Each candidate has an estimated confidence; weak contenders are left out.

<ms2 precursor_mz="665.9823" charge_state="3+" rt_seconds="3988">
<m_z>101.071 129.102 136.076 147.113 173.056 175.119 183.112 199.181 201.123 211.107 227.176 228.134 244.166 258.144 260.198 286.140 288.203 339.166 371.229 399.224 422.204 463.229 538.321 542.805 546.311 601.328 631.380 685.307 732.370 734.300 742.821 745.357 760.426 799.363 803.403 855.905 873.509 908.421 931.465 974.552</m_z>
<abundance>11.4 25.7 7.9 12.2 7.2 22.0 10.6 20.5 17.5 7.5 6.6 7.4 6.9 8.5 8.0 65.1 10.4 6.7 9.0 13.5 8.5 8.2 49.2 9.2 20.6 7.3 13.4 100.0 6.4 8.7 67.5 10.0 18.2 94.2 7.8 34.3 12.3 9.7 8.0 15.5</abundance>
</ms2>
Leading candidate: GDIIIDGGNSEYTDTNRR [fairly high]
Elemental formula: C81H130N26O33; Precursor mass error: -2.1 ppm; Explained intensity: 64%; Cleavages seen: 8 of 17; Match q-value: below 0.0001; Protein match: 6-phosphogluconate dehydrogenase, decarboxylating (DPMN_119591, A0A9D4GMA0); Measured neutral mass: 1994.925 Da
Ion assignments:
y1	175.119
y4	546.311
y7^2	463.229
y12^2	685.307
y13^2	742.821
y14^2	799.363
y15^2	855.905
b2	173.056
b3	286.140
b4	399.224
y6-NH3	745.357
y7-NH3	908.421
a3	258.144
a4	371.229
internal-II-CO	199.181
internal-II	227.176
imm. Y	136.076

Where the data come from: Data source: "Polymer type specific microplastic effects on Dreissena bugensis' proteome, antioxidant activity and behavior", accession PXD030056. The sample derives from Dreissena rostriformis bugensis. Recorded for this sample: material: digestive gland. Cleavage enzyme: trypsin. The spectra were recorded on Q Exactive HF-X.